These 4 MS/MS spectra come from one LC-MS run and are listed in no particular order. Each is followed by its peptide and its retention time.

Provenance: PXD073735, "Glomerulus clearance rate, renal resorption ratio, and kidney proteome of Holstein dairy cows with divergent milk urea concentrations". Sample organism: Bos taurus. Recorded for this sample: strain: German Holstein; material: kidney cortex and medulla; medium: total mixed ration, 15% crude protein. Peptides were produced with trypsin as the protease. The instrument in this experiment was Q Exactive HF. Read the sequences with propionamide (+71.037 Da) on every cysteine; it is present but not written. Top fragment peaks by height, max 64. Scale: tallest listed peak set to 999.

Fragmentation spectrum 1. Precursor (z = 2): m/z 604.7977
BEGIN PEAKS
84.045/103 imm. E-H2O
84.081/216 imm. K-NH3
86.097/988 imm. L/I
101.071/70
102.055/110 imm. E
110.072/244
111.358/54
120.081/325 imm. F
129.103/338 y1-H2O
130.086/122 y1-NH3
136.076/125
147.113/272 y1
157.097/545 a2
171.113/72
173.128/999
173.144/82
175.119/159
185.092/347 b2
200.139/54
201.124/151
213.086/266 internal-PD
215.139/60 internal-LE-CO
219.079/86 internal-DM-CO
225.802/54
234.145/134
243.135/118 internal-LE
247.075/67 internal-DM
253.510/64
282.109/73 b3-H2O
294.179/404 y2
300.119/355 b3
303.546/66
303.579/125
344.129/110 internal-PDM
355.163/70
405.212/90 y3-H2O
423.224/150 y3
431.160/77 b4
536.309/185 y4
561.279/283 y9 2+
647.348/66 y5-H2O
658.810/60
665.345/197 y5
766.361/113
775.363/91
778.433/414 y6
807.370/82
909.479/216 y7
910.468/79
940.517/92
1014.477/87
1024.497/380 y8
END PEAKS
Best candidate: SPDMLEIEFK
Confidence: 0.99
tR = 64.0 min

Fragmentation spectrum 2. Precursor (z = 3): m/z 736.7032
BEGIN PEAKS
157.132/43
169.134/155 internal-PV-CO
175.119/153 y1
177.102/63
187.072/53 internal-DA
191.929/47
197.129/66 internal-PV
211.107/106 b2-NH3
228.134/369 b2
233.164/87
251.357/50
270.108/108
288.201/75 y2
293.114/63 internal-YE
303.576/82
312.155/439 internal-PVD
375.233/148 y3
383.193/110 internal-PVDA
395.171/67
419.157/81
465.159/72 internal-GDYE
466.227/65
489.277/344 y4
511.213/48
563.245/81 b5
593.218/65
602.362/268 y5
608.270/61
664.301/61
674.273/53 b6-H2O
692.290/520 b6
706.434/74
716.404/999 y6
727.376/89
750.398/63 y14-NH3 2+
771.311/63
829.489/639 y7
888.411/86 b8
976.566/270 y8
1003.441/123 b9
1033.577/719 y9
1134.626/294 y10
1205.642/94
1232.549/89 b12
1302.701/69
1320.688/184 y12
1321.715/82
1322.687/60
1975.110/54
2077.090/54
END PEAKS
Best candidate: VQGDYEPVDATGFININSLR
Confidence: 0.99
tR = 75.6 min

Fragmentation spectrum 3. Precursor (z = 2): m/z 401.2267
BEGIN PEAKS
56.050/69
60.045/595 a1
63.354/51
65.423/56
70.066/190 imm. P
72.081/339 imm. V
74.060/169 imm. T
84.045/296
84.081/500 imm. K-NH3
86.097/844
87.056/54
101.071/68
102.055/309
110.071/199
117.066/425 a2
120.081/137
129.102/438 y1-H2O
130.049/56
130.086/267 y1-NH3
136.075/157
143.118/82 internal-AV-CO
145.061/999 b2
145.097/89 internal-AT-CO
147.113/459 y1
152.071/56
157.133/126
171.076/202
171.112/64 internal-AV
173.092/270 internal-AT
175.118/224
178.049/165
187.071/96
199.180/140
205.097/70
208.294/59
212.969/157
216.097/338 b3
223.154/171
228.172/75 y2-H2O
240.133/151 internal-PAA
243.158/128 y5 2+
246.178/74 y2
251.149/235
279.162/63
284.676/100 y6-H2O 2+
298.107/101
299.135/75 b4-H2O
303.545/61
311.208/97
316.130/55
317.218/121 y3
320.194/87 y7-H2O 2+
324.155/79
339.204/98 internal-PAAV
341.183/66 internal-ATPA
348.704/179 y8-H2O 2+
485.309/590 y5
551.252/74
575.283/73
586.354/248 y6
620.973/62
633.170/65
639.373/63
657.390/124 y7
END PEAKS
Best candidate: SGATPAAVK
Confidence: 0.99
tR = 21.9 min

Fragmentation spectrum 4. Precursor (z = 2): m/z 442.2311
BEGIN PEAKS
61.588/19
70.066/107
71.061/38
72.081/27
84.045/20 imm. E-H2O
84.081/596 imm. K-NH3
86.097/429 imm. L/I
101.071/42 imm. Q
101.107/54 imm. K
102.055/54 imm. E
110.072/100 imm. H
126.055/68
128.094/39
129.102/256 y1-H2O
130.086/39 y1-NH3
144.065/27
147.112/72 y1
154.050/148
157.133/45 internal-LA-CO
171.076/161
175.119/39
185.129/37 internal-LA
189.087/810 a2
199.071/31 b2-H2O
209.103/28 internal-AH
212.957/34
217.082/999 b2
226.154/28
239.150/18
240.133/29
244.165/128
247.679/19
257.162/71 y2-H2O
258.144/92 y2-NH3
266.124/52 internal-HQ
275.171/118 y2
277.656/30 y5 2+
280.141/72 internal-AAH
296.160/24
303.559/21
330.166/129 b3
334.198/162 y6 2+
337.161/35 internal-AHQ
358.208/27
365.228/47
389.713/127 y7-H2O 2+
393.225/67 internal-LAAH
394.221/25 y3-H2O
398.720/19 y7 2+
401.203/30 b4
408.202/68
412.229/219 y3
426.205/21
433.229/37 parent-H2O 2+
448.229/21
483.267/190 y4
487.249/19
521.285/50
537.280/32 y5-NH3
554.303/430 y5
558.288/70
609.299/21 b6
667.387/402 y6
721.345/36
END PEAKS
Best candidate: SELAAHQK
Confidence: 0.90
tR = 8.8 min